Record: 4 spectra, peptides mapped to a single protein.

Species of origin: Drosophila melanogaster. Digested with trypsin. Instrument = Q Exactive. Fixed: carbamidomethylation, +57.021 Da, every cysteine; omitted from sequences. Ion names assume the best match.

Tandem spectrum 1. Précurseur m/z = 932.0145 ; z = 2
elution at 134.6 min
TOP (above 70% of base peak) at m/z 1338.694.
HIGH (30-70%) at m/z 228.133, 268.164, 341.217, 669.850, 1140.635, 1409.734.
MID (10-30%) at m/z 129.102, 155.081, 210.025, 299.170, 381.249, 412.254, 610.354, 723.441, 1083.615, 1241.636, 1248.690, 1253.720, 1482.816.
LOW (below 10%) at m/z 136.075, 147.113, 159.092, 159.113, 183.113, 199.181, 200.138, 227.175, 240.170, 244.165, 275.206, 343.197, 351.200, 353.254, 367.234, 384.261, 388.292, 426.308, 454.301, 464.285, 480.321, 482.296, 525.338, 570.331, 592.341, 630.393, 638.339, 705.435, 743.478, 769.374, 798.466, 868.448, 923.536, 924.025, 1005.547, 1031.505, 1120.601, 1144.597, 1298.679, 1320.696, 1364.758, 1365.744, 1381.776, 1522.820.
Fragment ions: y1-H2O at 129.102; imm. Y at 136.075; y1 at 147.113; internal LI-CO at 199.181; a2 at 200.138; internal LI at 227.175; b2 at 228.133; b3 at 341.217; internal NLIA at 412.254; a4 at 426.308; b4 at 454.301; b5 at 525.338; internal PPLYV at 570.331; y6 at 638.339; y12++ at 669.850; y7 at 769.374; y8 at 868.448; y9 at 1031.505; y10 at 1144.597; y11 at 1241.636; y12 at 1338.694; y13 at 1409.734; y14 at 1522.820
Candidate sequences:
  INLIAPPLYVMTTSTTK, probability 99%

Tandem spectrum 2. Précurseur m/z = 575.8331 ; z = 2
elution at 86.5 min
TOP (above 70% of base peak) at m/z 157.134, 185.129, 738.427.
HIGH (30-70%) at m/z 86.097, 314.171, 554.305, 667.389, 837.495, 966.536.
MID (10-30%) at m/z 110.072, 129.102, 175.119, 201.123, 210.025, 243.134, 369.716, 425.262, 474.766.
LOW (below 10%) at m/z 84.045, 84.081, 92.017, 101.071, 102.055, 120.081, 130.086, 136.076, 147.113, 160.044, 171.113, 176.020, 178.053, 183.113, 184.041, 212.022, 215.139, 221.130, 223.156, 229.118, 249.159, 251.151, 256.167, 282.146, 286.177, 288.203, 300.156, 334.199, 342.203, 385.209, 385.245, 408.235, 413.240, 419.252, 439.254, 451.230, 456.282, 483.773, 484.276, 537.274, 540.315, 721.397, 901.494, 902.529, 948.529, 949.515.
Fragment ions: imm. E-H2O at 84.045; imm. L/I at 86.097; imm. E at 102.055; imm. H at 110.072; a2 at 157.134; internal VA at 171.113; y1 at 175.119; b2 at 185.129; internal EV-CO at 201.123; internal LE-CO at 215.139; internal HI-CO at 223.156; internal EV at 229.118; internal LE at 243.134; internal HI at 251.151; internal EVA-H2O at 282.146; a3 at 286.177; y2 at 288.203; internal EVA at 300.156; b3 at 314.171; y5++ at 334.199; internal LEV at 342.203; y6++ at 369.716; a4 at 385.245; y3-NH3 at 408.235; b4 at 413.240; y7++ at 419.252; y3 at 425.262; internal AIEH at 451.230; a5 at 456.282; y8-H2O++ at 474.766; y8++ at 483.773; b5 at 484.276; y4-NH3 at 537.274; y9++ at 540.315; y4 at 554.305; y5 at 667.389; y6-NH3 at 721.397; y6 at 738.427; y7 at 837.495; y8-H2O at 948.529; y8-NH3 at 949.515; y8 at 966.536
Candidate sequences:
  ALEVAIEHIR, probability 99%

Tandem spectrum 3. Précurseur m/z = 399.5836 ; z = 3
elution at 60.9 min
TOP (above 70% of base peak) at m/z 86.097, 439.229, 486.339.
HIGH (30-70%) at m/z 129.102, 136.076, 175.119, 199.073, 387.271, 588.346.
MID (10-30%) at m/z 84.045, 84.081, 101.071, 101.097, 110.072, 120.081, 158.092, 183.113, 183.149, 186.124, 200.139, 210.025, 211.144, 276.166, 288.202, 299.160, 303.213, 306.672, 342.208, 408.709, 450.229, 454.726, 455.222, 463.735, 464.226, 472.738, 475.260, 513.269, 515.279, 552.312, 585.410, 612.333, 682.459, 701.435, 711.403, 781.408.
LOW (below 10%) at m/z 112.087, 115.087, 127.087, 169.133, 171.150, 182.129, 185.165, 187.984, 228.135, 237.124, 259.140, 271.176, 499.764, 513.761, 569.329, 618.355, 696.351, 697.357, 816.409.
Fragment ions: imm. E-H2O at 84.045; imm. K-NH3 at 84.081; imm. L/I at 86.097; imm. R-NH3 at 112.087; a2 at 129.102; y1-NH3 at 158.092; y1 at 175.119; y2-NH3 at 271.176; y2 at 288.202; b6++ at 306.672; y3 at 387.271; y4 at 486.339; b5 at 515.279; y5 at 585.410; b6 at 612.333; y6 at 682.459; b7 at 711.403
Candidate sequences:
  VGKTEPVVVIR, probability 99%

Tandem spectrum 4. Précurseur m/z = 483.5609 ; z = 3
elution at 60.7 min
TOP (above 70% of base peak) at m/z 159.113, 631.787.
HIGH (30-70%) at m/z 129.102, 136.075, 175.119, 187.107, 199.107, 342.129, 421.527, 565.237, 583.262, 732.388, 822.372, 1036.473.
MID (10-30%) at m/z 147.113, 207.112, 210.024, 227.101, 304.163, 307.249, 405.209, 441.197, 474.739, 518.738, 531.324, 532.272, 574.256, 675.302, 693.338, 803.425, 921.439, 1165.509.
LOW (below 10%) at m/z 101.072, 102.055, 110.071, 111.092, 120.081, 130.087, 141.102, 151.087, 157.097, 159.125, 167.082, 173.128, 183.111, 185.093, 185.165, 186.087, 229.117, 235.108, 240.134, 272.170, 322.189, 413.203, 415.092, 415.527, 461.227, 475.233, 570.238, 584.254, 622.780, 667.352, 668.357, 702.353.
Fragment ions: imm. E at 102.055; internal SP-CO at 157.097; a2 at 159.113; internal SP-H2O at 167.082; y1 at 175.119; internal SP at 185.093; b2 at 187.107; internal PE-CO at 199.107; internal PE at 227.101; internal VE at 229.117; y2 at 304.163; internal PED at 342.129; y3 at 405.209; b4 at 413.203; y10+++ at 421.527; internal PEDV at 441.197; y7++ at 461.227; y8++ at 518.738; y4 at 565.237; internal PEDVE at 570.238; y9-H2O++ at 574.256; y9++ at 583.262; y10-H2O++ at 622.780; y10++ at 631.787; y11++ at 675.302; y5 at 693.338; y6 at 822.372; y7 at 921.439; y8 at 1036.473; y9 at 1165.509
Candidate sequences:
  VSPEDVEKCTER, probability 99%

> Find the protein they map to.
Eukaryotic translation initiation factor 2 subunit 1 (eIF2alpha, P41374).

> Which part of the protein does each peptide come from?
VGKTEPVVVIR (64-74), VSPEDVEKCTER (89-100), INLIAPPLYVMTTSTTK (225-241), ALEVAIEHIR (248-257).

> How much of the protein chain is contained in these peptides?
Residue count: 50 covered of 341 total (15%).